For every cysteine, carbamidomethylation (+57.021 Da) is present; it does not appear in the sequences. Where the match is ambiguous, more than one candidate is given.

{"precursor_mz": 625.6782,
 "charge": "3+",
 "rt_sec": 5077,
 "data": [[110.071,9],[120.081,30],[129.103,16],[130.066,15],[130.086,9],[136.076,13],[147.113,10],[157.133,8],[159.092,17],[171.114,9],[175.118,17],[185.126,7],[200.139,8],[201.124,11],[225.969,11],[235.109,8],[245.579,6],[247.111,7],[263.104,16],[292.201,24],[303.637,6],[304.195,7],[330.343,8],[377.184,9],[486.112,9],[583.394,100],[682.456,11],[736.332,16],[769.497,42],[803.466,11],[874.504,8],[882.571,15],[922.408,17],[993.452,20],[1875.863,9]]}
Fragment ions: y1 (175.118); y5 (583.394); y5^2+ (292.201); y6 (682.456); y7 (769.497); y8 (882.571); b7 (736.332); b8 (922.408); b9 (993.452); internal LS (201.124); internal DF-CO (235.109); internal DF (263.104); F immonium (120.081); Y immonium (136.076); W immonium (159.092)
Peptide call: YPDFAAAWALSVPLVVR
Posterior probability: 0.90
Modified residues: none
Error: +2.0 ppm
Intensity explained: 66%
Bond coverage: 7 of 16
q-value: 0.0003

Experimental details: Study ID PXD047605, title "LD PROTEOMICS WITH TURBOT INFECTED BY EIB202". Material from Scophthalmus maximus was analysed. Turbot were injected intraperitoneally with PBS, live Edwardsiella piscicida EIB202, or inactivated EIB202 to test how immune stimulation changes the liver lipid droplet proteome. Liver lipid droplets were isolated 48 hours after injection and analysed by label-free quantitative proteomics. Experimental condition: material: liver lipid droplets; time: 48 hours post-injection; treatment: PBS injection (control). Digestion was done with trypsin. Acquisition details: instrument Q Exactive HF, fragmentation HCD.